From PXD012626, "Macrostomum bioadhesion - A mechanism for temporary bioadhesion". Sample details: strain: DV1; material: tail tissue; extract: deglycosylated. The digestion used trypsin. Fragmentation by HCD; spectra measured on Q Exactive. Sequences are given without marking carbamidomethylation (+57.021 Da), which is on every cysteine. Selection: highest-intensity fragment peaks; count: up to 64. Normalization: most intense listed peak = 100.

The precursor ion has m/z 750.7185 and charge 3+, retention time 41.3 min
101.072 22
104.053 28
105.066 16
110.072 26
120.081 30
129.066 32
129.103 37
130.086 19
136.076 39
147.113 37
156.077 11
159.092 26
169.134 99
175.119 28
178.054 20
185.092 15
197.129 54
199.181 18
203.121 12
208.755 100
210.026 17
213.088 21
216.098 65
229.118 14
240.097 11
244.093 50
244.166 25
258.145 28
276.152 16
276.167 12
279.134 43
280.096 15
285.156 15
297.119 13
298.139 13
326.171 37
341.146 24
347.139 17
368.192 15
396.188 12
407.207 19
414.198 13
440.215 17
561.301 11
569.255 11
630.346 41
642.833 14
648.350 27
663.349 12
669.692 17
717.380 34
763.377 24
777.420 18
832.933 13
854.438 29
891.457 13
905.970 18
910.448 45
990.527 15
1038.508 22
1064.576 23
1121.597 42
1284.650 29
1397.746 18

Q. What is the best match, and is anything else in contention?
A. AGDPVEQGVLYGPLHSPASVEK
Estimated confidence: secure, 99%
Lower-ranked matches: nothing close

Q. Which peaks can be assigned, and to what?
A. y1 (147.113), y6 (630.346), y7 (717.380), y8 (854.438), y10 (1064.576), y11 (1121.597), y11++ (561.301), y12 (1284.650), y12++ (642.833), y13 (1397.746), y15++ (777.420), y17++ (905.970), y19+++ (669.692), b2 (129.066), b3 (244.093), b4 (341.146), b5 (440.215), b6 (569.255), y1-H2O (129.103), y1-NH3 (130.086), y2-H2O (258.145), y16-NH3++ (832.933), a2 (101.072), a3 (216.098), internal PV-CO (169.134), internal SP (185.092), internal PV (197.129), internal DP (213.088), internal VE (229.118), internal QGV (285.156), internal PVE (326.171), internal VEQG (414.198), imm H (110.072), imm Y (136.076)